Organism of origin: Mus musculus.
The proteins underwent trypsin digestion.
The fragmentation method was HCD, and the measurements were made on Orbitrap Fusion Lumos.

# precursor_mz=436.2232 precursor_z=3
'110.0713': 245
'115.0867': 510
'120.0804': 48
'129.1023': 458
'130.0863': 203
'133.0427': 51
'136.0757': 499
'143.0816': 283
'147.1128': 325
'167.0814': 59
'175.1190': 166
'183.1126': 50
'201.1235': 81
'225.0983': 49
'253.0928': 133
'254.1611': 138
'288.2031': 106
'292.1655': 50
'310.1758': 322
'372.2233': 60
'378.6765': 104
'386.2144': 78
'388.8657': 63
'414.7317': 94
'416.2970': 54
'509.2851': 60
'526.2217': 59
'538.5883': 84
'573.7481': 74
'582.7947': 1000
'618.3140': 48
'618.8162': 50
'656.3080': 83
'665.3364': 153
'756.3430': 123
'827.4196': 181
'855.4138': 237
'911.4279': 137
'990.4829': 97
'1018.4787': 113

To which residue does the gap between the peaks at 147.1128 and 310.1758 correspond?
Gap of 163.0630 observed, consistent with residue mass 163.0633 for tyrosine (Y).

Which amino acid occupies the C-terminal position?
That is lysine (K).

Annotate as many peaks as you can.
115.09 a2, 129.10 y1-H2O, 130.09 y1-NH3, 133.04 imm C(cam), 136.08 imm Y, 143.08 b2, 147.11 y1, 254.16 internal PR, 292.17 y2-H2O, 310.18 y2, 388.87 y10+++, 509.29 internal PRPSA, 582.79 y10++, 618.31 y11++, 618.82 y11++ M+1, 656.31 y5, 911.43 y8

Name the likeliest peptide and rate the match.
* AAPRPSASC[+57.0215]VYK (very strong)